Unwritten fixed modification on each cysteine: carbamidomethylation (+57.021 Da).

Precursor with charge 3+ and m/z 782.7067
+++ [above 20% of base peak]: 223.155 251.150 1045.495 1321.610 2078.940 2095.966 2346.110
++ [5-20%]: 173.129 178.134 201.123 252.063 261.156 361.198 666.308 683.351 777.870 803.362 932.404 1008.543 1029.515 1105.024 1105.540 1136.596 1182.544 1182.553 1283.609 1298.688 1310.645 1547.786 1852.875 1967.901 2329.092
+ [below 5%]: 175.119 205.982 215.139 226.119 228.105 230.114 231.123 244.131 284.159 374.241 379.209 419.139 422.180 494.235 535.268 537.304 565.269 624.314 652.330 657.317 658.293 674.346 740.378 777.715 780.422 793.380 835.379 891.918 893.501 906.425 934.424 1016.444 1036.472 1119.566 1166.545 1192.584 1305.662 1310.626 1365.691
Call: HLQDAIDNEKHLEHMLSCR
Conf.: 99%
Other contenders: none found
Chemical formula: C97H156N32O32S2
Calculated monoisotopic mass: 2345.1005 Da
Share of listed intensity explained: 64%
Bonds covered: 15 of 18
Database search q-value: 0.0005
Protein match: ATP synthase subunit b (NEMVEDRAFT_v1g203782, A7RXX3)
Residues: 137-155
Precursor neutral mass: 2345.098 Da
Order taken from the database: I6-D7, N8-E9, S17-C18
Annotated peaks:
- 173.129: int LS-CO
- 175.119: y1
- 201.123: int LS
- 223.155: a2
- 251.150: b2
- 361.198: b3-H2O
- 379.209: b3
- 422.180: y3
- 494.235: b4
- 535.268: y4
- 565.269: b5
- 666.308: y5
- 793.380: b7
- 803.362: y6
- 906.425: b15^2+
- 932.404: y7
- 1036.472: b9
- 1045.495: y8
- 1105.024: y18^2+
- 1182.553: y9
- 1283.609: b11-H2O
- 1310.645: y10
- 1852.875: y15
- 1967.901: y16
- 2078.940: y17-NH3
- 2095.966: y17
- 2346.110: p

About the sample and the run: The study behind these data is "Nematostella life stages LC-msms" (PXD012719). This sample is of Nematostella vectensis origin. The protease used was trypsin. Mass spectrometer used: Q Exactive. The peak lists were processed by MaxQuant, which moves fragments of known charge to their 1+ m/z.